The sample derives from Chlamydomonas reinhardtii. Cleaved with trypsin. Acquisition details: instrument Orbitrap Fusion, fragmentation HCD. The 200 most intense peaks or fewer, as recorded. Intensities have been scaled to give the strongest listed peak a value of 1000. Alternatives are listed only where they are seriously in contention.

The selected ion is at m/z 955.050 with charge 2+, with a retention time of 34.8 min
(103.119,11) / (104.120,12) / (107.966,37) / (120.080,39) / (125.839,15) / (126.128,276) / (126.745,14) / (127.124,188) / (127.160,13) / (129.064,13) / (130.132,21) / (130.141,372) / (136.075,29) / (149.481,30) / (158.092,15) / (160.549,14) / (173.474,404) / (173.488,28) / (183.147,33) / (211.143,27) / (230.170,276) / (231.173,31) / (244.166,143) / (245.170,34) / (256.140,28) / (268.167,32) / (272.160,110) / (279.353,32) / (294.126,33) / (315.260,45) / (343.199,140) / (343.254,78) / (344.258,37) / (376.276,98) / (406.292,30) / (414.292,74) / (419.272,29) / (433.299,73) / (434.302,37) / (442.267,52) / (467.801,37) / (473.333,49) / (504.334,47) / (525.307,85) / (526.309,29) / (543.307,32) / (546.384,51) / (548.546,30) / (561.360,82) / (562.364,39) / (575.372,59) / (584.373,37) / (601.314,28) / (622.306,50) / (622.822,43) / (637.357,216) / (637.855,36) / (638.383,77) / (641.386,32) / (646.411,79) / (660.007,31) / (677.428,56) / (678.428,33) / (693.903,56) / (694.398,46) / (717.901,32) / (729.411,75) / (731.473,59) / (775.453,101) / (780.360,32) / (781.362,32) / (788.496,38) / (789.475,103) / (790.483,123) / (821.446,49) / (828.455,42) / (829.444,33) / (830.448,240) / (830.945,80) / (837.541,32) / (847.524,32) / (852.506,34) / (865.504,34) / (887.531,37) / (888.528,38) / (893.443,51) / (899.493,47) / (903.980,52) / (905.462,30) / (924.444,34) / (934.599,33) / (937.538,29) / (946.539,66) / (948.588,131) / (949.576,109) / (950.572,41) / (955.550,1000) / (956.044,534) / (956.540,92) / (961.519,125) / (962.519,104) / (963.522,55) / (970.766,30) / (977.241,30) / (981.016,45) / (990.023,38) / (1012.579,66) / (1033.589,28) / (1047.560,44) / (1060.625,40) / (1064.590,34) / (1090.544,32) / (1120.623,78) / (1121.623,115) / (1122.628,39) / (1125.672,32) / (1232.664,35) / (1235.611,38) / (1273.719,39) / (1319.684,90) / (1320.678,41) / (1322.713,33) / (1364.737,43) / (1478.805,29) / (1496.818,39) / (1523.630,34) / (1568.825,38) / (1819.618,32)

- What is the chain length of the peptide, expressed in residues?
  Its length is 14 residues.

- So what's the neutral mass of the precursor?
  Neutral mass = 2 × (m/z − 1.00728) = 1908.085 Da.

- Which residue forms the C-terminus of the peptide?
  Lysine [K].

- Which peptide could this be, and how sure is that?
  (tmt)-IAFLDGN(deam)TAVMLGK(tmt) - almost certain

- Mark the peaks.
  130.141	tag reporter
230.170	tag ion
126.128	tag reporter
127.124	tag reporter
948.588	y7
961.519	b7
962.519	b7 13C
789.475	b5
376.276	y1
561.360	b3
343.254	b1
1120.623	y9
414.292	b2
433.299	y2
946.539	parent-NH3++
677.428	y4
963.522	b7 13C2
546.384	y3
315.260	a1
562.364	b3 13C
120.080	imm(F)
434.302	y2 13C
344.258	b1 13C
1232.664	b10
678.428	y4 13C
847.524	y6
231.173	tag ion 13C
1478.805	y12-NH3
130.132	tag reporter

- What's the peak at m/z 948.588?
  Identity of m/z 948.588: y7 - the last 7 residues (TAVMLGK), charge 1+.